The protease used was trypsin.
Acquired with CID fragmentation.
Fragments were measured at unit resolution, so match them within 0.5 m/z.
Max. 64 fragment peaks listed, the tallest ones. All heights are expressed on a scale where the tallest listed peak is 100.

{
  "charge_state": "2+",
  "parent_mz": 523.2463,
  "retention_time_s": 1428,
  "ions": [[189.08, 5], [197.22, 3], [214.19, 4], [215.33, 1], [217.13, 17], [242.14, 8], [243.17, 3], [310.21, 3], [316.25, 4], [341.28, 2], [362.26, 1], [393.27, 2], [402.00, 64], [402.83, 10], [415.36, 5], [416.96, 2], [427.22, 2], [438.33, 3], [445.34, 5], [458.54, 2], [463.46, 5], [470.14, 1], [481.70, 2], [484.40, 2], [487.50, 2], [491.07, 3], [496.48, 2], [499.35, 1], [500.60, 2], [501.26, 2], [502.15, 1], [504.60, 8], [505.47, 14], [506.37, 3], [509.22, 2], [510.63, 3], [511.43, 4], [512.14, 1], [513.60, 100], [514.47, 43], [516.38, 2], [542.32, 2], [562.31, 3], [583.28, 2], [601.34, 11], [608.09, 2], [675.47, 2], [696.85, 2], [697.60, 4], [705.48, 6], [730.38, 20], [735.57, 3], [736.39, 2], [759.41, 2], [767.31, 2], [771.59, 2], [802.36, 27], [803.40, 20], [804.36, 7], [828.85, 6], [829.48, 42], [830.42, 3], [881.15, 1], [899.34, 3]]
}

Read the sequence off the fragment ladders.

The precursor's neutral mass is 1044.478 Da, given m/z 523.2463 and charge 2+.

The y ions, taken from the C-terminus, build up from water plus a proton (19.018):
y2 310.21: +291.19 = possibly K/Q + Y (order not shown)
y3 438.33: +128.12 = K/Q
y4 601.34: +163.01 = Y
y5 730.38: +129.04 = E
y6 829.48: +99.10 = V
Subtract the last y ion from the whole peptide (MH+): 216.01 = possibly C + L/I, or D + T, or E + S (order not shown)

The b ions, taken from the N-terminus, build up from a proton (1.007):
b2 217.13: +216.12 = possibly C + L/I, or D + T, or E + S (order not shown)
b3 316.25: +99.12 = V
b4 445.34: +129.09 = E
b6 736.39: +291.05 = possibly K/Q + Y (order not shown)
b7 899.34: +162.95 = Y
Last b -> MH+ - H2O (whole peptide): 128.13 = K/Q

From these steps alone: <216.12>VEY(K/Q)Y(K/Q).

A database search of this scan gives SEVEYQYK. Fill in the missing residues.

SE weighs 216.075, for the gap of 216.12.
Its calculated mass is 1044.476 Da, and the precursor gives 1044.478.

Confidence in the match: confident
Peak assignments:
m/z 189.08: a2
m/z 217.13: b2
m/z 310.21: y2
m/z 316.25: b3
m/z 415.36: y6^2
m/z 438.33: y3
m/z 445.34: b4
m/z 601.34: y4
m/z 730.38: y5
m/z 736.39: b6
m/z 829.48: y6
m/z 830.42: y6 iso1
m/z 899.34: b7